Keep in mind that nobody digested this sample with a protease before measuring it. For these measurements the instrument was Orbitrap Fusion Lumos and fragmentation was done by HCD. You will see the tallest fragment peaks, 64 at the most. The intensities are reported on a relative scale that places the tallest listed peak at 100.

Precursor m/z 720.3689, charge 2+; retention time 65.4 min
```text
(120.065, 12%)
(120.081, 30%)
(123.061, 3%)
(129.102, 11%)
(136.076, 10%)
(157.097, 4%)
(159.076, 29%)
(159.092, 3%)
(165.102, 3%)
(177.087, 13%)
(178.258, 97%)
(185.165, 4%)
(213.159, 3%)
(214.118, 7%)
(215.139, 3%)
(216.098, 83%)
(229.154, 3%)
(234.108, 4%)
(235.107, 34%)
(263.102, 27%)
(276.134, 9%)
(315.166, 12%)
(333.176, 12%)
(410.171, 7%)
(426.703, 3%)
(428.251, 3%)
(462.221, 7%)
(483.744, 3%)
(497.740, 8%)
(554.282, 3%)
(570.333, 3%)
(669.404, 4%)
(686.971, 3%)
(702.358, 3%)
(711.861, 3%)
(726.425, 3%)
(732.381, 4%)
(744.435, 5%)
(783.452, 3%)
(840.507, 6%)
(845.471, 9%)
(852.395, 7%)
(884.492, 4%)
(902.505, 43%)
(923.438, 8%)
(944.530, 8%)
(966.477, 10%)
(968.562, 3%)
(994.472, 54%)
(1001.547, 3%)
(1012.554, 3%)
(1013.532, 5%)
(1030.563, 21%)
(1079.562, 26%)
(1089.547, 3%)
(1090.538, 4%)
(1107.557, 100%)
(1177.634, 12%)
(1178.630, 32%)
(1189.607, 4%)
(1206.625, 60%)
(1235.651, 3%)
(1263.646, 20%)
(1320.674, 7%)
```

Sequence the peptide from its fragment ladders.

Precursor at m/z 720.3689 and 2+, hence neutral mass 1438.723 Da.

y series, reading in from the C-terminus, initial value water plus a proton (19.018):
y1 120.065: +101.047 = T
y2 177.087: +57.022 = G
y3 234.108: +57.021 = G
y4 333.176: +99.068 = V
y 744.435: +411.259 = a gap, left open
y 902.505: +158.070 = tentatively A + S, or G + T, order unknown
y 1030.563: +128.058 = Q
y 1177.634: +147.071 = F
Beyond the last y ion, up to the whole peptide (MH+): 262.10 = tentatively D + F, or M + M, order unknown

b series | from N-terminus | start H+ (1.007):
b2 263.102: +262.095 = tentatively D + F, or M + M, order unknown
b3 410.171: +147.069 = F
b 852.395: +442.224 = a gap, left open
b 923.438: +71.043 = A
b 994.472: +71.034 = A
b 1107.557: +113.085 = L/I
b 1206.625: +99.068 = V
b 1263.646: +57.021 = G
b 1320.674: +57.028 = G
Last b ion to MH+ minus water: 101.05 = T

Joining the ladders at b 852.395 and y 744.435: 156.09 = R

Together the steps give {262.095}FQ{158.070}RAALVGGT, with each open stretch written as its mass. Read L as L or I.

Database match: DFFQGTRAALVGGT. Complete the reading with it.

- DF: calculated 262.095, observed 262.095
- GT: calculated 158.069, observed 158.070
Peptide mass: 1438.720 Da (calculated).

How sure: 0.99
Ions assigned: y1 120.065; imm(F) 120.081; int(VG-CO) 129.102; int(VG) 157.097; y2-H2O 159.076; y2 177.087; int(LV-CO) 185.165; int(LV) 213.159; int(VGG) 214.118; y3-H2O 216.098; y3 234.108; a2 235.107; b2 263.102; int(FQ) 276.134; y4-H2O 315.166; y4 333.176; b3 410.171; b7^2 426.703; y5-H2O 428.251; b8^2 462.221; b9^2 497.740; b10^2 554.282; y8-H2O 726.425; y8 744.435; b7 852.395; y10-H2O 884.492; y10 902.505; b8 923.438; a9 966.477; b9 994.472; y11-H2O 1012.554; y11-NH3 1013.532; y11 1030.563; a10 1079.562; b10-H2O 1089.547; b10-NH3 1090.538; b10 1107.557; y12 1177.634; a11 1178.630; b11-NH3 1189.607; b11 1206.625; a12 1235.651; b12 1263.646; b13 1320.674